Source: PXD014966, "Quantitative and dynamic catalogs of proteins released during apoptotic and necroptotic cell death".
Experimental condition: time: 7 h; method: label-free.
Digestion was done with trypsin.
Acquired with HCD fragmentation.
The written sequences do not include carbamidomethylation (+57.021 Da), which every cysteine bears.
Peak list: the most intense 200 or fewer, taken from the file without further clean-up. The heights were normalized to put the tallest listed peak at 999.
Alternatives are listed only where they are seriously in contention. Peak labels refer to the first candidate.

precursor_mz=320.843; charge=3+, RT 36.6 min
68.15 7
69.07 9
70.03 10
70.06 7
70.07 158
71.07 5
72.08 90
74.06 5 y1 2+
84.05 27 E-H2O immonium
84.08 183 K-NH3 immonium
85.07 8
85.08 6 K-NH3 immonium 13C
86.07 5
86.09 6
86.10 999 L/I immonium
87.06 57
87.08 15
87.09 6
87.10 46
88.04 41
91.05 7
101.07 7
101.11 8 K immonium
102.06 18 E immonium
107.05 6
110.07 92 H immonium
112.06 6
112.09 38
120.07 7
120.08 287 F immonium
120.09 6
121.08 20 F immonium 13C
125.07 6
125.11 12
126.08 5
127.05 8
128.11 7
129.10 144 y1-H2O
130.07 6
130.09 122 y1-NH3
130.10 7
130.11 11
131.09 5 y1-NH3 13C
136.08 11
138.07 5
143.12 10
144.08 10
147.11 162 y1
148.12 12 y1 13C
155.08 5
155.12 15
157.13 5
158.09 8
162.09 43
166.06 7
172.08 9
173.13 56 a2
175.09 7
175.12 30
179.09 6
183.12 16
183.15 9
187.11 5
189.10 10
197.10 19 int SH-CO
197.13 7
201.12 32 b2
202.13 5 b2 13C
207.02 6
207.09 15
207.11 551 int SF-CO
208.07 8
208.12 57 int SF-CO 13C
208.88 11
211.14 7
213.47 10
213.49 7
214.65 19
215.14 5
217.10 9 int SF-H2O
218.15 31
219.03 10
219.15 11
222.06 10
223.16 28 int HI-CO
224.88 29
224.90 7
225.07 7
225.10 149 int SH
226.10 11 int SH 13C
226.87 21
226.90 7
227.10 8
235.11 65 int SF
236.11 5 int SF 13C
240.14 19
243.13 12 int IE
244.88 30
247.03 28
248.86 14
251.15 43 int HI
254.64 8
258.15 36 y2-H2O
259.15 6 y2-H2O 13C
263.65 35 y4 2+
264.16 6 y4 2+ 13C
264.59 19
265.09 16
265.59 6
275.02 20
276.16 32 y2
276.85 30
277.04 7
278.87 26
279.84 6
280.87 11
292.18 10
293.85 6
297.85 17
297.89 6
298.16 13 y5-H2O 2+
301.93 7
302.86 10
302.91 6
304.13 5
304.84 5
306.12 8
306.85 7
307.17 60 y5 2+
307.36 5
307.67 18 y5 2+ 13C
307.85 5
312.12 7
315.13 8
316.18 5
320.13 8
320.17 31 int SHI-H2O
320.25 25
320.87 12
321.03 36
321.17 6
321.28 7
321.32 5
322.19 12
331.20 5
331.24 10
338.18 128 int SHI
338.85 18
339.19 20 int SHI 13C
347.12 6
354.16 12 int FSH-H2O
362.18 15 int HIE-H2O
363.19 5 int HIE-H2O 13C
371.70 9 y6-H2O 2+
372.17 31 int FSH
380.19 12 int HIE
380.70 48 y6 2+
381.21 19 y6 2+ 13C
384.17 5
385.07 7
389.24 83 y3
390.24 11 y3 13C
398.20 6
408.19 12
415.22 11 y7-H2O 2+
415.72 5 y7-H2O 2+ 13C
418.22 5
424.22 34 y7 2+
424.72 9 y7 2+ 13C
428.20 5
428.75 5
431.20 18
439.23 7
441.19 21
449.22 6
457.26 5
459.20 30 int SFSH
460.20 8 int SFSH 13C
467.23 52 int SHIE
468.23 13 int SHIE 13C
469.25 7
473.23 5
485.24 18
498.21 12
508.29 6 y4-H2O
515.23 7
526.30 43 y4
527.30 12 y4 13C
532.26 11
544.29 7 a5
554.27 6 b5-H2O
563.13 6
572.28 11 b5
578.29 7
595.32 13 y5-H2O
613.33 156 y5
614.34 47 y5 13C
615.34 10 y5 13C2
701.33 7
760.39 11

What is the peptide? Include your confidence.
LSFSHIEK [very strong]